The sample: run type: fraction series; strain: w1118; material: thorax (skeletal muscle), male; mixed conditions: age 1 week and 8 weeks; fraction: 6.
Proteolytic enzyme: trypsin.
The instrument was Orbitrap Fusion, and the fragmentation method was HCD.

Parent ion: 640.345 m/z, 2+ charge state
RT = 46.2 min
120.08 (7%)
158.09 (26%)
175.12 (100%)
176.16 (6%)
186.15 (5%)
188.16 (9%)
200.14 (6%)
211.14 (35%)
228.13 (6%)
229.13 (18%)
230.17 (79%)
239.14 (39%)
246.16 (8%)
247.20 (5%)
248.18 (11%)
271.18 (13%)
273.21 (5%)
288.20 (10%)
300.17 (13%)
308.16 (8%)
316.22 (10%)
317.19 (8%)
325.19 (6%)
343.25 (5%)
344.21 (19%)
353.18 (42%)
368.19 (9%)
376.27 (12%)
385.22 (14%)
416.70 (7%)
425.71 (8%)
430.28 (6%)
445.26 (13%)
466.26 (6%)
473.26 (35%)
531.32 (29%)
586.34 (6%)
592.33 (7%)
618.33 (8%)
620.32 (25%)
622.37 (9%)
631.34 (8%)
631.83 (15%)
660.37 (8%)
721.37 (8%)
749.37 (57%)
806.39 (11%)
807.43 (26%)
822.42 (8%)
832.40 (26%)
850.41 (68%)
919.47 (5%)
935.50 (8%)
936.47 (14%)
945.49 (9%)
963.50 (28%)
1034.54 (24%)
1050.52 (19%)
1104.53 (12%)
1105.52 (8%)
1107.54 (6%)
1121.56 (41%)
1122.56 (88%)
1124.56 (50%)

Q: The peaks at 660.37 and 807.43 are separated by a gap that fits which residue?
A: The match is phenylalanine (F): gap 147.06, residue mass 147.07.

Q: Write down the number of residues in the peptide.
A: Number of residues: 9.

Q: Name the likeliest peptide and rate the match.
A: (+229.16)-NEFETLAAR, 99%

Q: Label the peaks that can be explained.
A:
120.08  immonium F
158.09  y1-NH3
175.12  y1
229.13  y2-NH3
230.17  tag ion
246.16  y2
300.17  y3-NH3
316.22  a1
317.19  y3
344.21  b1
430.28  y4
445.26  a2
473.26  b2
531.32  y5
592.33  a3
620.32  b3
631.34  prec-H2O^2
631.83  prec-NH3^2
660.37  y6
721.37  a4
749.37  b4
807.43  y7
822.42  a5
832.40  b5-H2O
850.41  b5
935.50  a6
936.47  y8
945.49  b6-H2O
963.50  b6
1034.54  b7

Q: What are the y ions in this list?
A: y1, y2, y3, y4, y5, y6, y7 and y8.

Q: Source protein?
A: RE27547p (Spn43Ad, Q8SYY7), residues 136 to 144; it is shared, with other genes numbering 1.